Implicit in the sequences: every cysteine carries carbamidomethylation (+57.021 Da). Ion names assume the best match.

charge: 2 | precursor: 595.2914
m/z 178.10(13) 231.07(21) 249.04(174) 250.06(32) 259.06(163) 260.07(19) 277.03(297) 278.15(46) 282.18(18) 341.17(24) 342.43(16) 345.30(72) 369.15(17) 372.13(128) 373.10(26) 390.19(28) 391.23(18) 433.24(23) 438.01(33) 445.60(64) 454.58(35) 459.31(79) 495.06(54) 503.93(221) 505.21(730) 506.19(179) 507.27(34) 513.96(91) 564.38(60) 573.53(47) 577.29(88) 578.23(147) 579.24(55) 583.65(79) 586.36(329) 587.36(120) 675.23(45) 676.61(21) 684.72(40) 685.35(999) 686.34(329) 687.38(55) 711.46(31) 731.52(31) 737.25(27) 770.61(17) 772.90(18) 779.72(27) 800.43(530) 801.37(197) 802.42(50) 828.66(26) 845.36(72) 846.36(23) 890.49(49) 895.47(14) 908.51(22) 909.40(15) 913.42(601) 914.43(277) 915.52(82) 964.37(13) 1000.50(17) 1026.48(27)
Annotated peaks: {"345.30": "y3", "459.31": "y4", "685.35": "y6", "800.43": "y7", "913.42": "y8", "277.03": "b2", "390.19": "b3", "505.21": "b4", "845.36": "b7", "231.07": "y2-NH3", "895.47": "y8-H2O", "259.06": "b2-H2O", "372.13": "b3-H2O", "1026.48": "b9-NH3", "249.04": "a2", "586.36": "precursor-H2O²⁺", "373.10": "b3-H2O+i", "506.19": "b4+i", "686.34": "y6+i", "801.37": "y7+i", "846.36": "b7+i", "914.43": "y8+i"}
Likeliest peptide: [Delta:H(2)C(2)]-YSLDPENPTK [0.70]
Precursor neutral mass: 1188.568 Da

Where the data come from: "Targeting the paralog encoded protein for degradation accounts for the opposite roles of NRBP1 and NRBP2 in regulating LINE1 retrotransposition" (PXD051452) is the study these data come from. The analysed material came from Homo sapiens. Sample conditions: strain: MCF-7; material: cells; extract: immunoprecipitate, in-gel trypsin digest. Proteolysis: trypsin. Fragment tolerance: 0.5 m/z.